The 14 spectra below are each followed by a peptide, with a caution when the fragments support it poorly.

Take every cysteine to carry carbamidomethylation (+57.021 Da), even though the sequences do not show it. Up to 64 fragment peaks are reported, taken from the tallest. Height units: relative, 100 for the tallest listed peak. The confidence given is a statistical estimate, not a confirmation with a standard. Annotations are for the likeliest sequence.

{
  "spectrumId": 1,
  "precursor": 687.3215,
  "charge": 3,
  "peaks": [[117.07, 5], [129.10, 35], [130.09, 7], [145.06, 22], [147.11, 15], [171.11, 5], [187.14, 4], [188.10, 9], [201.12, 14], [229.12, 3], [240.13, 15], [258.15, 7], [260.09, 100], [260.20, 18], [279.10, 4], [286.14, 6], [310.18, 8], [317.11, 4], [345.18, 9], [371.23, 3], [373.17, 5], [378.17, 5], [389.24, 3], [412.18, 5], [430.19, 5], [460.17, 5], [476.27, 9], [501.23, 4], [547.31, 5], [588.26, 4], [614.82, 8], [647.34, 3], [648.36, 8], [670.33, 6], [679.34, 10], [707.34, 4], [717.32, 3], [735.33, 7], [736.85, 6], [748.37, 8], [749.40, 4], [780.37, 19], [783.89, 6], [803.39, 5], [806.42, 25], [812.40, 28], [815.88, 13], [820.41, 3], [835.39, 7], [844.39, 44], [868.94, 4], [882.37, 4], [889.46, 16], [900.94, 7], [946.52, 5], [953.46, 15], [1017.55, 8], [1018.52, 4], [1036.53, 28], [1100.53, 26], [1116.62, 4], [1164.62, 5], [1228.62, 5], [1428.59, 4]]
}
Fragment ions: 260.09: b3+ | 844.39: y16++ | 129.10: y1-H2O+ | 812.40: y16-CH4SO++ | 1036.53: y10-CH4SO+ | 1100.53: y10+ | 806.42: y8+ | 145.06: b2+ | 780.37: y14++ | 260.20: y2+ | 889.46: y9-CH4SO+ | 240.13: internal-EK-H2O | 147.11: y1+ | 953.46: y9+ | 201.12: internal-DL-CO | 815.88: y15++ | 679.34: y12++ | 476.27: y4+ | 345.18: a4+ | 648.36: y6+ | 614.82: y11++ | 748.37: y14-CH4SO++ | 900.94: y17++ | 258.15: internal-EK | 130.09: y1-NH3+ | 835.39: y16-H2O++ | 736.85: y13++ | 670.33: y12-H2O++ | 783.89: y15-CH4SO++ | 286.14: internal-GDL | 117.07: a2+ | 1228.62: y11+ | 430.19: b5+ | 171.11: internal-LG | 412.18: b5-H2O+ | 1164.62: y11-CH4SO+ | 373.17: b4+ | 547.31: y5+ | 868.94: y17-CH4SO++ | 501.23: b6+ | 588.26: b7+ | 749.40: y7+ | 389.24: y3+ | 647.34: y12-CH4SO++ | 371.23: y3-H2O+ | 229.12: internal-DL
Shortlist: {"SGDLGASDEKFM(ox)GTTASELK": "very strong, 99%"}

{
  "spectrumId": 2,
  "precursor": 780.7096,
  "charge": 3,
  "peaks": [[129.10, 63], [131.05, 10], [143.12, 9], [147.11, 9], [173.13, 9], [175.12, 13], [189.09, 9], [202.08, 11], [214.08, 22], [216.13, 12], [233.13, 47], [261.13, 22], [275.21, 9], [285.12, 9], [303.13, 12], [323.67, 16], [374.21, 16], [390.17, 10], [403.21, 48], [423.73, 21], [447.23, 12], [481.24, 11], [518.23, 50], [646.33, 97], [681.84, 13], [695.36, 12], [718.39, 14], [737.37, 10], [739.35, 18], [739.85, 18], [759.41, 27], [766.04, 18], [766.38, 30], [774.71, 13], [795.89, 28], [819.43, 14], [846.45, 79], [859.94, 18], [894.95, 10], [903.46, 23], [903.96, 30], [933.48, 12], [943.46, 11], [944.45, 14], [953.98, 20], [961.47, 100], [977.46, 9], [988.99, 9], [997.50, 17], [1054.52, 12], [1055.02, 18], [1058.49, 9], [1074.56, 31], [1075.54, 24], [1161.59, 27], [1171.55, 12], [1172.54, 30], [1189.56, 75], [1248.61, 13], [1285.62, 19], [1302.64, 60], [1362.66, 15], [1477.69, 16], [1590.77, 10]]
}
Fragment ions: nothing assigned
Shortlist: unidentified

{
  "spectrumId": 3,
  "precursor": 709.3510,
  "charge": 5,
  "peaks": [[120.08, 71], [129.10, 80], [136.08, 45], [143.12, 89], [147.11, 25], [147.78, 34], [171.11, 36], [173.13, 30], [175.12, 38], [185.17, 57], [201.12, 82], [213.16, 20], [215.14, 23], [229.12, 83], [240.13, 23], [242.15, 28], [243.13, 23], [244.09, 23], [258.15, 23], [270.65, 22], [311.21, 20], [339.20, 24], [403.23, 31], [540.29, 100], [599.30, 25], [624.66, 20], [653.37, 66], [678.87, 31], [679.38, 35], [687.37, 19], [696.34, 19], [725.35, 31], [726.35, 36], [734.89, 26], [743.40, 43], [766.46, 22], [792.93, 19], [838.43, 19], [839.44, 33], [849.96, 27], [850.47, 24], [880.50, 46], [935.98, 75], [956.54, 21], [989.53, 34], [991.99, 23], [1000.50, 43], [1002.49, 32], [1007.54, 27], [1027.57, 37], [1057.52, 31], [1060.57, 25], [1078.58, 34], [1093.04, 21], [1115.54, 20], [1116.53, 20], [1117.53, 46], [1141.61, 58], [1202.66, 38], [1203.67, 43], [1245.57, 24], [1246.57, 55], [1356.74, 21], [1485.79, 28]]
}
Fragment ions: 540.29: y4+ | 229.12: b2+ | 201.12: a2+ | 935.98: y16++ | 120.08: imm. F | 653.37: y5+ | 1141.61: y9+ | 880.50: y7+ | 743.40: y12++ | 1000.50: y17++ | 175.12: y1+ | 1027.57: y8+ | 679.38: y11++ M+1 | 1057.52: y18++ | 678.87: y11++ | 403.23: y3+ | 242.15: internal-IQ | 1485.79: y12+ | 849.96: y14++ | 734.89: y12-NH3++ | 599.30: b5+ | 850.47: y14++ M+1 | 991.99: y17-NH3++ | 215.14: internal-EL-CO | 244.09: internal-NE | 243.13: internal-EL | 270.65: y4++ | 766.46: y6+ | 1356.74: y11+ | 1093.04: y19++ | 1116.53: b9+ M+1 | 1115.54: b9+ | 792.93: y13++
Shortlist: {"IDIQELDKCLEANEGDNVESKNFNLLHLDR selected as M+1": "very strong, 99%"}

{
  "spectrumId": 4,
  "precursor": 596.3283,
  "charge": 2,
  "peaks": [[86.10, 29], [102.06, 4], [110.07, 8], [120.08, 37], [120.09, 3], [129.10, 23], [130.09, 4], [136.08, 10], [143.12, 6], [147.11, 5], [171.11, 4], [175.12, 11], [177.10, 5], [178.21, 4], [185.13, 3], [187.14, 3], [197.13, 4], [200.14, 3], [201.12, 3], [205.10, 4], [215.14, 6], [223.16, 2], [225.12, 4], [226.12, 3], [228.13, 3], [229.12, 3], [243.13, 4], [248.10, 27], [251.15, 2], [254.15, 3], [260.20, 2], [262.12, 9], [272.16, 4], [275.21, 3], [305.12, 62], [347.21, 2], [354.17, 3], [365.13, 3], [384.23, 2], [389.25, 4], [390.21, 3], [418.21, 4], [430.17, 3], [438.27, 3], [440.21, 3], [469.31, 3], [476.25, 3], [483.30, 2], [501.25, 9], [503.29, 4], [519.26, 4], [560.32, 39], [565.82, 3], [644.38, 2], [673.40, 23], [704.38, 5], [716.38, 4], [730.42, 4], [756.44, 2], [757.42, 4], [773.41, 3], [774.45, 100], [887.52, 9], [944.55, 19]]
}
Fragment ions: 774.45: y7+ | 560.32: y5+ | 120.08: imm. F | 86.10: imm. L/I | 673.40: y6+ | 944.55: y9+ | 175.12: y1+ | 143.12: internal-GI-CO | 215.14: internal-IT | 177.10: internal-FG-CO | 197.13: internal-IT-H2O | 757.42: y7-NH3+ | 503.29: y4+ | 272.16: internal-GIT | 205.10: internal-FG | 389.25: y3+ | 171.11: internal-GI | 254.15: internal-GIT-H2O | 187.14: internal-IT-CO | 756.44: y7-H2O+
Shortlist: {"(ac)-GFGITIGNTLR selected as M+1": "strong, 90%"}

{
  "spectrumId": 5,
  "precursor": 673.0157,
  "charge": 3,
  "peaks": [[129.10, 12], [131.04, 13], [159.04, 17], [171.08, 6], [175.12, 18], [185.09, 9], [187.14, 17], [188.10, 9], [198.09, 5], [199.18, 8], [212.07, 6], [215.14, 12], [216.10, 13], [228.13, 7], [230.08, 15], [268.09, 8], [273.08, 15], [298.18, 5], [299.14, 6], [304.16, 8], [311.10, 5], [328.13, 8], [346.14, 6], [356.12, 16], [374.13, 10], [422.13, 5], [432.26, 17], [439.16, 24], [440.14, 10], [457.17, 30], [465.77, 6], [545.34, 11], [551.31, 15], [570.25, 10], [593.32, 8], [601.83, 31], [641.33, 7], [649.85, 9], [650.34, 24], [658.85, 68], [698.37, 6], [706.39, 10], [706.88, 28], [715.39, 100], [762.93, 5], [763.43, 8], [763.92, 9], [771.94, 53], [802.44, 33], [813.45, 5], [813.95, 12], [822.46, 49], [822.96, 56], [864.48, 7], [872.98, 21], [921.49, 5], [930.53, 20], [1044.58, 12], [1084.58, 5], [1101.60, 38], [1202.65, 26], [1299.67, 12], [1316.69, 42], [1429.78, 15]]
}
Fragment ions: 715.39: y12++ | 658.85: y11++ | 822.96: y14++ M+1 | 771.94: y13++ | 822.46: y14++ | 1316.69: y11+ | 1101.60: y9+ | 802.44: y6+ | 601.83: y10++ | 706.88: y12-NH3++ | 1202.65: y10+ | 650.34: y11-NH3++ | 872.98: y15++ | 930.53: y7+ | 175.12: y1+ | 187.14: internal-TI-CO | 432.26: y3+ | 551.31: y9++ | 1429.78: y12+ | 216.10: internal-NT | 1299.67: y11-NH3+ | 813.95: y14-NH3++ | 1044.58: y8+ | 215.14: internal-TI | 545.34: y4+ | 706.39: y12-H2O++ | 763.92: y13-NH3++ M+1 | 649.85: y11-H2O++ | 188.10: internal-NT-CO | 763.43: y13-NH3++ | 593.32: y10-NH3++ | 304.16: y2+ | 228.13: internal-IN | 864.48: y15-NH3++ | 465.77: y7++ | 1084.58: y9-NH3+ | 762.93: y13-H2O++ | 921.49: y16-H2O++ | 813.45: y14-H2O++ | 198.09: internal-NT-H2O
Shortlist: {"(ac)-DN(deam)TTIINTGNKEQIKER": "strong, 90%"}

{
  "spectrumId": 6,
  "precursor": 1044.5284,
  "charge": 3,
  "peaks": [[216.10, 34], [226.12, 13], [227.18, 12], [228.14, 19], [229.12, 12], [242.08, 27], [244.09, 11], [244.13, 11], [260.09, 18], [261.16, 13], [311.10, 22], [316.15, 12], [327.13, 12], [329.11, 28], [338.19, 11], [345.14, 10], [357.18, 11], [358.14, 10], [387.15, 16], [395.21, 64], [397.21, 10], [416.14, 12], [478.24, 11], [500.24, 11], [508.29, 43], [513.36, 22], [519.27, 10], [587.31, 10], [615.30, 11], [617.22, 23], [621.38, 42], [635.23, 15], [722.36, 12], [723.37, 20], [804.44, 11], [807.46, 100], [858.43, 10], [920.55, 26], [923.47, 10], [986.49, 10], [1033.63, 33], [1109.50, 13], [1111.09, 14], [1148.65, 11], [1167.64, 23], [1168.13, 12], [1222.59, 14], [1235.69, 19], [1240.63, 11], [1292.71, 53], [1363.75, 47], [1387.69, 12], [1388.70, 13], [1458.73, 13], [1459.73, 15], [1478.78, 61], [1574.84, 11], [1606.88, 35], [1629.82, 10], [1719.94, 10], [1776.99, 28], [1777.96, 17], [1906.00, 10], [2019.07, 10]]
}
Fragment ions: 807.46: y6+ | 395.21: y3+ | 1478.78: y13+ | 1292.71: y11+ | 1363.75: y12+ | 508.29: y4+ | 621.38: y5+ | 1606.88: y14+ | 216.10: internal-AGS | 1033.63: y8+ | 1776.99: y16+ | 242.08: internal-GSD-H2O | 920.55: y7+ | 617.22: b6-H2O+ | 1167.64: y21++ | 1235.69: y10+ | 260.09: internal-GSD | 635.23: b6+ | 1111.09: y20++ | 229.12: internal-DL | 1168.13: y21++ M+1 | 227.18: internal-LI | 316.15: internal-LSD | 1148.65: y9+ | 244.13: internal-KD | 338.19: y2+ | 244.09: internal-DAG | 1240.63: y22-NH3++ | 1906.00: y17+ | 1719.94: y15+
Shortlist: {"(ac)-ESSSN(deam)SYLSDLEGLKDAGSDLIWLIGYR": "moderate, 65%", "(ac)-ESSSNSYLSDLEGLKDAGSDLIWLIGYR selected as M+1": "very weak, 25%"}
The 1 Da shift has two readings: isotope or deamidation.

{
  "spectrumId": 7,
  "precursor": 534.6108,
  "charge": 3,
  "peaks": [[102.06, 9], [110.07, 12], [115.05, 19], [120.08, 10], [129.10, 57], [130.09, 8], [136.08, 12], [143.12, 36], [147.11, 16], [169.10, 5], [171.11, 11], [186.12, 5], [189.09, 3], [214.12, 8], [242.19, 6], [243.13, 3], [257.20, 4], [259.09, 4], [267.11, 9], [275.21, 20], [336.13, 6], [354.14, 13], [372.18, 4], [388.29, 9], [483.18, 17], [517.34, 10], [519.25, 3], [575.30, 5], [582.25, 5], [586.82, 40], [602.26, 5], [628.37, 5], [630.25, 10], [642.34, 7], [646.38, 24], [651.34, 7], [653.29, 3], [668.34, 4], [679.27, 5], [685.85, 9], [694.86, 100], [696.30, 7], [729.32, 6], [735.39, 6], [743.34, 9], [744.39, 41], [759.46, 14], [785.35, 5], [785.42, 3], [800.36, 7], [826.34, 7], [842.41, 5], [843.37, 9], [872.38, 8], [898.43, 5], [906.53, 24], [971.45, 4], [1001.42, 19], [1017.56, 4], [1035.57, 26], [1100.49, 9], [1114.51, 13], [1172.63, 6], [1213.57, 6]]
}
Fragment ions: 694.86: y11++ | 129.10: y1-H2O+ | 744.39: y12++ | 586.82: y9++ | 1035.57: y8+ | 646.38: y5+ | 906.53: y7+ | 275.21: y2+ | 483.18: internal-SEHE | 147.11: y1+ | 759.46: y6+ | 354.14: internal-SEH | 110.07: imm. H | 517.34: y4+ | 120.08: imm. F | 388.29: y3+ | 685.85: y11-H2O++ | 267.11: internal-EH | 102.06: imm. E | 130.09: y1-NH3+ | 651.34: y10++ | 642.34: y10-H2O++ | 1172.63: y9+ | 336.13: internal-SEH-H2O | 242.19: internal-IK | 735.39: y12-H2O++ | 628.37: y5-H2O+ | 372.18: internal-IEE | 257.20: y2-H2O+ | 259.09: internal-EE | 1017.56: y8-H2O+ | 519.25: internal-EFIE | 243.13: internal-IE
Shortlist: {"(ac)-AVSEHEFIEEIKK selected as M+1": "strong, 90%"}

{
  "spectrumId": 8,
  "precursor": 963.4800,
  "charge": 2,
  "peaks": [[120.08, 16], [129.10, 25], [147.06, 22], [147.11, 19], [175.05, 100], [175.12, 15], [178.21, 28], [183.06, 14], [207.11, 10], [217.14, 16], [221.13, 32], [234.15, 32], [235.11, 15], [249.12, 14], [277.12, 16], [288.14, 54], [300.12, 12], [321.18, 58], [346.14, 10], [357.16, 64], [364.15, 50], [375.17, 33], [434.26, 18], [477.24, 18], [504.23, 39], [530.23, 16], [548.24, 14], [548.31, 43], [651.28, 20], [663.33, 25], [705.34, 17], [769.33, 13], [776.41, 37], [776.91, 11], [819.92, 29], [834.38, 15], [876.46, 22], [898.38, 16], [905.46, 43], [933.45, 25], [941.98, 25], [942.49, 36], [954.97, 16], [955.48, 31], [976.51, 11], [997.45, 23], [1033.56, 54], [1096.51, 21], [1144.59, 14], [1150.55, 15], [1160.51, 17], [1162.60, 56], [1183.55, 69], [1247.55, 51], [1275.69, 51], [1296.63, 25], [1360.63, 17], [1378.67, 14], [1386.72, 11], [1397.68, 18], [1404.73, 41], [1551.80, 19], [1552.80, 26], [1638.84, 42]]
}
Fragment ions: 321.18: y3+ | 1162.60: y10+ | 1033.56: y9+ | 1275.69: y11+ | 364.15: internal-SFE | 905.46: y8+ | 548.31: y5+ | 1638.84: y14+ | 1404.73: y12+ | 776.41: y7+ | 234.15: y2+ | 819.92: y14++ | 1552.80: y13+ M+1 | 663.33: y6+ | 129.10: y1-H2O+ | 876.46: y15++ | 147.11: y1+ | 1551.80: y13+ | 477.24: internal-ISFE | 434.26: y4+ | 120.08: imm. F | 1144.59: y10-H2O+ | 1386.72: y12-H2O+ | 346.14: internal-SFE-H2O
Shortlist: {"(ac)-MISFELEKEIDNLSSK selected as M+1": "very strong, 99%"}

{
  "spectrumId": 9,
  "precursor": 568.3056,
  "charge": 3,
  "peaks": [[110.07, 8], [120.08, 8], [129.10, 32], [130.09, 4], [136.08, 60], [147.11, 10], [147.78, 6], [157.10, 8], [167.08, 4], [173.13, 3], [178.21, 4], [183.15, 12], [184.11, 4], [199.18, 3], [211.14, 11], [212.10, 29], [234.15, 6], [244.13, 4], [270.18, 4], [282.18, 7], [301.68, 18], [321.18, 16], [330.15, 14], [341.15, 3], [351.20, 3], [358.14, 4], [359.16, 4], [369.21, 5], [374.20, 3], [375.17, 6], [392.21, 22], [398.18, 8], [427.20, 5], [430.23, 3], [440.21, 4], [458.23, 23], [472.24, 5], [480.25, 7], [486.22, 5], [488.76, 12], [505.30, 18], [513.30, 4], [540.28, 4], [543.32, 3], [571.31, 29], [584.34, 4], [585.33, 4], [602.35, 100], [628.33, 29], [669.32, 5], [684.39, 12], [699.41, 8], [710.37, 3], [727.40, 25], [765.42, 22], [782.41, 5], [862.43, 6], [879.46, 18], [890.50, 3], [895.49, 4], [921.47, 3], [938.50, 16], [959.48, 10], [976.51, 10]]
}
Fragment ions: 602.35: y6+ | 136.08: imm. Y | 129.10: y1-H2O+ | 212.10: internal-PN | 458.23: internal-KDDV | 765.42: y7+ | 392.21: y4+ | 879.46: y8+ | 505.30: y5+ | 301.68: y6++ | 321.18: y3+ | 183.15: internal-PL-CO | 488.76: y9++ | 211.14: internal-PL | 959.48: y9-NH3+ | 976.51: y9+ | 147.11: y1+ | 282.18: internal-PLA | 480.25: y9-NH3++ | 234.15: y2+ | 862.43: y8-NH3+ | 375.17: internal-PNY | 369.21: internal-PLAS | 472.24: internal-IKDD | 184.11: internal-PN-CO | 359.16: internal-KDD | 584.34: y6-H2O+ | 585.33: y6-NH3+ | 130.09: y1-NH3+ | 244.13: internal-KD | 374.20: y4-H2O+
Shortlist: {"(ac)-IIKDDVPNYPLASSK selected as M+1": "very strong, 99%"}

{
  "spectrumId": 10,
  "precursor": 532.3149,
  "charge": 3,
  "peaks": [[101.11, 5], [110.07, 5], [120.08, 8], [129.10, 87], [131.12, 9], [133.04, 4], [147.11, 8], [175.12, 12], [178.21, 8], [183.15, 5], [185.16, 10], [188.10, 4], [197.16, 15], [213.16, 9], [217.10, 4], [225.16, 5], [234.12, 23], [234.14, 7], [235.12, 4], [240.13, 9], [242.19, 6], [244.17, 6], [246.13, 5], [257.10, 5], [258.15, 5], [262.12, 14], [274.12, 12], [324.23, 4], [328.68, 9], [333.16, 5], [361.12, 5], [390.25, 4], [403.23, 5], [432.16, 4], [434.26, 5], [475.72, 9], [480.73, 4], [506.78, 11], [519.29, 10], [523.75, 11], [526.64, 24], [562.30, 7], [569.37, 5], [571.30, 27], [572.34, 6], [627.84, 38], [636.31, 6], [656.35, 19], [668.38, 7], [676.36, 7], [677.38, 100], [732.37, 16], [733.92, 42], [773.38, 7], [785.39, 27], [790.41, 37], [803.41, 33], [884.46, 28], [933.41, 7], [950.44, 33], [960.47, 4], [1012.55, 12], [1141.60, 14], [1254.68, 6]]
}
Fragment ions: nothing assigned
Shortlist: unknown

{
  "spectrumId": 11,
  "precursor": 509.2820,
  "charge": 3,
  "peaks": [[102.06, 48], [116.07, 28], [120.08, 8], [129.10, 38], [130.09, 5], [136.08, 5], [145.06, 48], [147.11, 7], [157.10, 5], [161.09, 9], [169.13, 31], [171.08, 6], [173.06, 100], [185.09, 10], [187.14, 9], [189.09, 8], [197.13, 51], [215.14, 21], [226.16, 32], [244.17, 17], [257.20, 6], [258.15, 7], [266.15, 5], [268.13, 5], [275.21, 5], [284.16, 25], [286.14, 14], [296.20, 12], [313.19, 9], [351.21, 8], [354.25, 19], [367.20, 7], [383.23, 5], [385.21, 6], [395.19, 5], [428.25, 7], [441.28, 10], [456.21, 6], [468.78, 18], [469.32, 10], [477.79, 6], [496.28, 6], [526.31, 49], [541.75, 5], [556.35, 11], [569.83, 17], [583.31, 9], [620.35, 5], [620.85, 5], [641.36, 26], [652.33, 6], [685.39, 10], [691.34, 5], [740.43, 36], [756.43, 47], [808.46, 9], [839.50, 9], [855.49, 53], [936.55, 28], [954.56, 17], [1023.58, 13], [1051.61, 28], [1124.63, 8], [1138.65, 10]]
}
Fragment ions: 855.49: y8+ | 526.31: y10++ | 102.06: imm. E | 756.43: y7+ | 226.16: y2-H2O+ | 116.07: y1+ | 1051.61: y10+ | 936.55: y9-H2O+ | 284.16: internal-SPV | 354.25: y3-H2O+ | 468.78: y9-H2O++ | 244.17: y2+ | 569.83: y11++ | 954.56: y9+ | 286.14: internal-TSP | 296.20: internal-PVV | 556.35: y5+ | 441.28: internal-SPKK | 469.32: y4+ | 1138.65: y11+ | 685.39: y6+ | 583.31: internal-PVVAES | 313.19: internal-SPK | 428.25: y8++ | 496.28: internal-PVVAE | 385.21: internal-TSPV | 477.79: y9++ | 383.23: internal-SPVV | 266.15: internal-SPV-H2O | 620.85: y12++ M+1 | 620.35: y12++ | 268.13: internal-TSP-H2O
Shortlist: {"(ac)-ELTSPVVAESPKKP selected as M+2": "strong, 90%"}

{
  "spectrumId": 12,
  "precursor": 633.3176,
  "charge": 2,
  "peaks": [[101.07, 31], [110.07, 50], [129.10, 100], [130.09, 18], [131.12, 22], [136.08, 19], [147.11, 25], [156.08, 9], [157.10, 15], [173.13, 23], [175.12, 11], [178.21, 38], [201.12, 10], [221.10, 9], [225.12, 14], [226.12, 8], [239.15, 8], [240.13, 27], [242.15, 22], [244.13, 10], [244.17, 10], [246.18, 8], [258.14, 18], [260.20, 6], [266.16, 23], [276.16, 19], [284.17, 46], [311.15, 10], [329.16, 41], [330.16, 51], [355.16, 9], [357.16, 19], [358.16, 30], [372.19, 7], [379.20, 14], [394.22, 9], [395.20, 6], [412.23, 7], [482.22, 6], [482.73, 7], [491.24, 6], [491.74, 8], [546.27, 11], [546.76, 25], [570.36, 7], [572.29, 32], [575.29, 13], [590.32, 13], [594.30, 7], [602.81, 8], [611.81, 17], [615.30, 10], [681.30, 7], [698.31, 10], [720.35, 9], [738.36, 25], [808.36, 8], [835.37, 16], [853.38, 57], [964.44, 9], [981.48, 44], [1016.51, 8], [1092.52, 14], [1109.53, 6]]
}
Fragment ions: 129.10: y1-H2O+ | 110.07: imm. H | 284.17: y2+ | 101.07: imm. Q | 738.36: y5+ | 147.11: y1+ | 546.76: y8-NH3++ | 266.16: y2-H2O+ | 136.08: imm. Y | 130.09: y1-NH3+ | 1092.52: y8-NH3+ | 575.29: y4+ | 546.27: y8-H2O++ | 394.22: y3-H2O+ | 964.44: b7-NH3+ | 491.74: b7++ M+1 | 412.23: y3+ | 482.73: b7-NH3++ | 372.19: internal-QKD | 1109.53: y8+ | 395.20: y3-NH3+ | 491.24: b7++
Shortlist: {"(ac)-LQKDYYQHK selected as M+1": "strong, 90%"}

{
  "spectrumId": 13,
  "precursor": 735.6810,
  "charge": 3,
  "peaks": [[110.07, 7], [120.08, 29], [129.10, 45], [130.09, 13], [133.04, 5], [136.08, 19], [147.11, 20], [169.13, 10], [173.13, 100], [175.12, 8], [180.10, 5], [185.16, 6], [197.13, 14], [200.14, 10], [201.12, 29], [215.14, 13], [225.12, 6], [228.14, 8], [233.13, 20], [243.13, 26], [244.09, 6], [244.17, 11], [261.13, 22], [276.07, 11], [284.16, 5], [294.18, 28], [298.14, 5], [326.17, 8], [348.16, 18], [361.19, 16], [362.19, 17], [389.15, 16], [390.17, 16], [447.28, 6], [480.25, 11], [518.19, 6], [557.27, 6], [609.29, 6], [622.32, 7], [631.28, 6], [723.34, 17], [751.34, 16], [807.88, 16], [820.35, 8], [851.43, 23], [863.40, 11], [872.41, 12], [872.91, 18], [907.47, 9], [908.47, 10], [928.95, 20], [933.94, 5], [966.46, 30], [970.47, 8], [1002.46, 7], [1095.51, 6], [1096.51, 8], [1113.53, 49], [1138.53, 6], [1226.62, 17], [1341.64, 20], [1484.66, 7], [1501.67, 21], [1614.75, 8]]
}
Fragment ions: 173.13: a2+ | 1113.53: y9+ | 129.10: y1-H2O+ | 966.46: y8+ | 201.12: b2+ | 120.08: imm. F | 294.18: y2+ | 243.13: internal-LE | 851.43: y7+ | 261.13: internal-LM(ox) | 1501.67: y12+ | 233.13: internal-LM(ox)-CO | 147.11: y1+ | 1341.64: y11+ | 928.95: y15++ | 348.16: b3+ | 872.91: y14++ M+1 | 723.34: y6+ | 1226.62: y10+ | 390.17: internal-M(ox)LE | 751.34: y12++ | 807.88: y13++ | 389.15: internal-LCD | 215.14: internal-LE-CO | 130.09: y1-NH3+ | 872.41: y14++ | 863.40: b7+ | 480.25: y4+ | 276.07: internal-CD | 970.47: y16-CH4SO++ | 1614.75: y13+ | 1096.51: y9-NH3+ | 1002.46: y16++ | 1484.66: y12-NH3+ | 244.09: internal-NE | 609.29: y5+ | 518.19: internal-ELCD | 1095.51: y9-H2O+ | 225.12: internal-LE-H2O | 557.27: y9++ | 133.04: imm. C(cam) | 284.16: b3-CH4SO+
Shortlist: {"SLM(ox)LELCDIFDKNEGEFK selected as M+1": "very strong, 99%"}

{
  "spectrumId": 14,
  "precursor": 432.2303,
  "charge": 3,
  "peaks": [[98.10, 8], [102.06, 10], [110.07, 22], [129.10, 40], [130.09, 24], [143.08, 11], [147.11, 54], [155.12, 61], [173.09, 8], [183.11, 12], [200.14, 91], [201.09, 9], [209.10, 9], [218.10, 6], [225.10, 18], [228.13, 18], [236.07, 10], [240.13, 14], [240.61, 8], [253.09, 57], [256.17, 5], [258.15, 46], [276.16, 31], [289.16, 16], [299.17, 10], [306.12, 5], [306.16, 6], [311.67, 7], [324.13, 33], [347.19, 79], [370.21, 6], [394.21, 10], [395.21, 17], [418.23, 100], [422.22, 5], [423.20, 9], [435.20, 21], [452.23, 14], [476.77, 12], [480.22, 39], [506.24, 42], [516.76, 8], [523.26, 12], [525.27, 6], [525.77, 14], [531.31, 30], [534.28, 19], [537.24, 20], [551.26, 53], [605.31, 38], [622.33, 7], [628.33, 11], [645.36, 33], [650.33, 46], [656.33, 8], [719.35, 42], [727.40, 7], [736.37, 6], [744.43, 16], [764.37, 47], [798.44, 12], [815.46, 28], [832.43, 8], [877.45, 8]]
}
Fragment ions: 147.11: y1+ | 764.37: b6+ | 650.33: b5+ | 129.10: y1-H2O+ | 480.22: internal-NLHD | 130.09: y1-NH3+ | 110.07: imm. H | 143.08: b2++ | 877.45: b7+ | 622.33: a5+ | 736.37: a6+
Shortlist: {"(ac)-KNLHDNLRDK": "strong, 90%"}

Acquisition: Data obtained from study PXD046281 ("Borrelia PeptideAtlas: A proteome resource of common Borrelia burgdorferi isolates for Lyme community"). The sample was prepared from Borreliella burgdorferi. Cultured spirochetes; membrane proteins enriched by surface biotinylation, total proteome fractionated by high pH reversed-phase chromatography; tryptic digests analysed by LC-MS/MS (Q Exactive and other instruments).